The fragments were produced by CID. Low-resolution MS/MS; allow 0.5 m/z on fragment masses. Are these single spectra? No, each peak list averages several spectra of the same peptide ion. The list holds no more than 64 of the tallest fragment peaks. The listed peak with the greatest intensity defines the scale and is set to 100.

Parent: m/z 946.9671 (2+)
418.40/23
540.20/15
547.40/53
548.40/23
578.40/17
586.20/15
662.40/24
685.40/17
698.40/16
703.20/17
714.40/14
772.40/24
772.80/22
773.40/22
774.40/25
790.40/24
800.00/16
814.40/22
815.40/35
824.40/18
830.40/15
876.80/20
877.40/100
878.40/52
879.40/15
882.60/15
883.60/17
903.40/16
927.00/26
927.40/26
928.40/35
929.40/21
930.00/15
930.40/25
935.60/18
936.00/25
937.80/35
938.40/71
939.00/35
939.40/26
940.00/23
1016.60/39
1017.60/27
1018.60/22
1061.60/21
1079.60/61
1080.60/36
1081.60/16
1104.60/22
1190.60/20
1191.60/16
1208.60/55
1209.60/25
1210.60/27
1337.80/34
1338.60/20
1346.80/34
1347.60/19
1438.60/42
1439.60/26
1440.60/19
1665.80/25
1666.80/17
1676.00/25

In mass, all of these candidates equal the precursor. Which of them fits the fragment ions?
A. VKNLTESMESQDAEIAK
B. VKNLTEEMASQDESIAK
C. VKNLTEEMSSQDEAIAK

The answer is B. Ion types: b and y; matched: 9 for A, 16 for B and 10 for C.

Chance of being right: 0.99
Interpreted peaks:
418.40,y4+
547.40,y5+
548.40,y5+ M+1
662.40,y6+
685.40,b6+
772.40,y7-H2O+
790.40,y7+
814.40,b7+
877.40,y8+
878.40,y8+ M+1
927.40,b8-H2O+
938.40,precursor-H2O++
1016.60,b9+
1017.60,b9+ M+1
1061.60,y10-H2O+
1079.60,y10+
1080.60,y10+ M+1
1190.60,y11-H2O+
1191.60,y11-H2O+ M+1
1208.60,y11+
1209.60,y11+ M+1
1337.80,y12+
1346.80,b12+
1438.60,y13+
1439.60,y13+ M+1
1665.80,y15+
1666.80,y15+ M+1
1676.00,b15+